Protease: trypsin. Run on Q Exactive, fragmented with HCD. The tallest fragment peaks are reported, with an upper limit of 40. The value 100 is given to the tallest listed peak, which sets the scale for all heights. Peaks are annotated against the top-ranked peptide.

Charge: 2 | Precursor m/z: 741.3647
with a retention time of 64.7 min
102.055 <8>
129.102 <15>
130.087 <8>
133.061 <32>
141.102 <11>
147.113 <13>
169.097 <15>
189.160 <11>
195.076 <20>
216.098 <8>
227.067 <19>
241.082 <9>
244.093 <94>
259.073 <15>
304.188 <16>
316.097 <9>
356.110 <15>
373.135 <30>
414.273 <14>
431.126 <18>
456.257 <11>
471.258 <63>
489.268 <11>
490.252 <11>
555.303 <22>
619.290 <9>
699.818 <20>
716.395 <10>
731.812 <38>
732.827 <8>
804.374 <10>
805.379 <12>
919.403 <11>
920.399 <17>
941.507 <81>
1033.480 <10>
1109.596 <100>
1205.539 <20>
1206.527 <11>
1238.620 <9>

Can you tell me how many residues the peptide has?
Number of residues: 13.

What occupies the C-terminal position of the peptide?
That is lysine (K).

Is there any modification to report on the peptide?
No, none to report.

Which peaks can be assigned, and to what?
y1 +K (147.113), y4 +DQV (489.268), y6 +NI (716.395), y8 +PQ (941.507), y8^2+ (471.258), y10 +PA (1109.596), y10^2+ (555.303), b2 +DQ (244.093), b3 +E (373.135), y1-H2O (129.102), y1-NH3 (130.087), b2-NH3 (227.067), b3-NH3 (356.110), a2 (216.098), int(PA-CO) (141.102), int(PA) (169.097), immonium E (102.055)

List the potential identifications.
DQEPAPQNIDQVK
Posterior probability: 99%